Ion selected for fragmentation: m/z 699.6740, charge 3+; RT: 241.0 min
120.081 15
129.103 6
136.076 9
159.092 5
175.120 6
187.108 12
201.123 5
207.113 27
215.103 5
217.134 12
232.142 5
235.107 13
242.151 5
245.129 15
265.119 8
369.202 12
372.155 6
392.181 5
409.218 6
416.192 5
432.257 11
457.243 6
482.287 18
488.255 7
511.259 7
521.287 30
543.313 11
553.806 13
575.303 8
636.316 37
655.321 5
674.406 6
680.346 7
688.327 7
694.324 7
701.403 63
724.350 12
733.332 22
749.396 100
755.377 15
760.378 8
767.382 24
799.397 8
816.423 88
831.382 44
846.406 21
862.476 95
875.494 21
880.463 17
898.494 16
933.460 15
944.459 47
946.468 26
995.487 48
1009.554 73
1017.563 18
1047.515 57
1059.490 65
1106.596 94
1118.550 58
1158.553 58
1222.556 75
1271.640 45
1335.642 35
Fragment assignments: 175.120: y1 +R, 232.142: y2 +G, 369.202: y3 +H, 482.287: y4 +I, 831.382: y7 +SM[+15.9949]D, 416.192: y7++, 944.459: y8 +L, 1059.490: y9 +D, 1222.556: y10 +Y, 1335.642: y11 +L, 235.107: b2 +SF, 680.346: y6-CH4SO, 767.382: y7-CH4SO, 880.463: y8-CH4SO, 1158.553: y10-CH4SO, 1271.640: y11-CH4SO, 488.255: b5-H2O, 207.113: a2, 392.181: int LYD, 457.243: int SLQQ, 120.081: imm(F), 136.076: imm(Y)
Potential peptides: {"SFASLQQLYDLSM[+15.9949]DIHGR": "very high, 99%"}
Elemental formula: C91H141N25O30S
Monoisotopic mass: 2095.9997 Da
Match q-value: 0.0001
Organism: Toxoplasma gondii
Order taken from the database: S1-F2, A3-Q7, S12-D14
Probably mixed in: EYPFILDAFQR, 2+, precursor 699.86. Ions: 521.287: y4, 636.316: y5, 749.396: y6, 862.476: y7, 1009.554: y8

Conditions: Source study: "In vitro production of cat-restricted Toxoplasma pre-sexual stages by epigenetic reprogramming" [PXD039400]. Organisms in this study: Homo sapiens and Toxoplasma gondii RH. Recorded for this sample: strain: RH AP2XII-1 mAID / AP2XI-2 mAID; material: infected human foreskin fibroblast cells; genotype: AP2XII-1 and AP2XI-2 conditional double knockdown (auxin-inducible degron); treatment: indole-3-acetic acid (AP2 depletion); time: 48 h; medium: DMEM with 10% fetal bovine serum. The enzyme used for digestion was trypsin. Analysis was carried out on Q Exactive HF.